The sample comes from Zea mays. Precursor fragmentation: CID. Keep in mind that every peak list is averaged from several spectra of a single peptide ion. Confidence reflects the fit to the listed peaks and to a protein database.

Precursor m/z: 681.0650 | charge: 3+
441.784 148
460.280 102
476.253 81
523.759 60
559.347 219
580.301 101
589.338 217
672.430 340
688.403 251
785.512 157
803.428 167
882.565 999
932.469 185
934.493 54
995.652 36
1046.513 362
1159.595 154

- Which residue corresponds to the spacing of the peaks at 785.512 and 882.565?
  Gap 97.053: proline (P), residue mass 97.053.

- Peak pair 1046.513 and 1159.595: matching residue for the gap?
  The separation is 113.082, consistent with leucine or isoleucine (L/I) at residue mass 113.084.

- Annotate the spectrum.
  y(8) = 882.565, b(10) = 1046.513, y(6) = 672.430, b(7) = 688.403, y(5) = 559.347, b(6) = 589.338, b(9) = 932.469, b(8) = 803.428, y(7) = 785.512, b(11) = 1159.595, y(8)++ = 441.784, y(4) = 460.280, b(11)++ = 580.301, b(5) = 476.253, b(10)++ = 523.759, y(9) = 995.652

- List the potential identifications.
  HGPLALVDENLPIIVIATR, probability 0.99

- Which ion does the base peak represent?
  Peak at m/z 882.565, assigned y(8): the last 8 residues (PIIVIATR), charge 1+.

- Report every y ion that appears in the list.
  y4, y5, y6, y7, y8 and y9.

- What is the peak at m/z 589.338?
  Peak at m/z 589.338, assigned b(6): the first 6 residues (HGPLAL), charge 1+.